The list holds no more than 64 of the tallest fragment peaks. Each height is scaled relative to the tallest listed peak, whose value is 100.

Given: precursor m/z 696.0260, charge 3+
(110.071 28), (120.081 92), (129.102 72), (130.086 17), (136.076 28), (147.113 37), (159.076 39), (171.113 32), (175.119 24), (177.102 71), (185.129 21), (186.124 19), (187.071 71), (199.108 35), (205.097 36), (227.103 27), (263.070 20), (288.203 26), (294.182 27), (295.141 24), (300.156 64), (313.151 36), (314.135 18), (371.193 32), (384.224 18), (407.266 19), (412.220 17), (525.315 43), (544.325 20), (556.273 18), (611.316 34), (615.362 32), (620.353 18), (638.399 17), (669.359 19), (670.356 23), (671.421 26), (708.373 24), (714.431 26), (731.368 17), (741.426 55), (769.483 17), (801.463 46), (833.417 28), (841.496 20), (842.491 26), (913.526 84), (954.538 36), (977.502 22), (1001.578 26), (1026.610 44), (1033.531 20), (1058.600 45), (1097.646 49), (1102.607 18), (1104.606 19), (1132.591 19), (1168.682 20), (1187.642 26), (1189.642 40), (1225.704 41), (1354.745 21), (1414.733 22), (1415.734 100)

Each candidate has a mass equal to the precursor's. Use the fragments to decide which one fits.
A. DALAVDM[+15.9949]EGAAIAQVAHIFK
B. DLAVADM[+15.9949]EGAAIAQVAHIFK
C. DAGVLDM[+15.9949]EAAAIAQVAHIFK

The answer is A, DALAVDM[+15.9949]EGAAIAQVAHIFK. How many b and y ions match? 16 for A, 14 for B and 13 for C.

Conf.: confident, 99%
Annotation: [(110.071, "H immonium"), (120.081, "F immonium"), (129.102, "y1-18"), (130.086, "y1-17"), (147.113, "y1"), (159.076, "a2"), (187.071, "b2"), (294.182, "y2"), (300.156, "b3"), (371.193, "b4"), (384.224, "int(AIAQ)"), (407.266, "y3"), (544.325, "y4"), (615.362, "y5"), (669.359, "y13-17^2+"), (714.431, "y6"), (842.491, "y7"), (913.526, "y8"), (977.502, "y19-17^2+"), (1026.610, "y9"), (1097.646, "y10"), (1168.682, "y11"), (1225.704, "y12"), (1354.745, "y13")]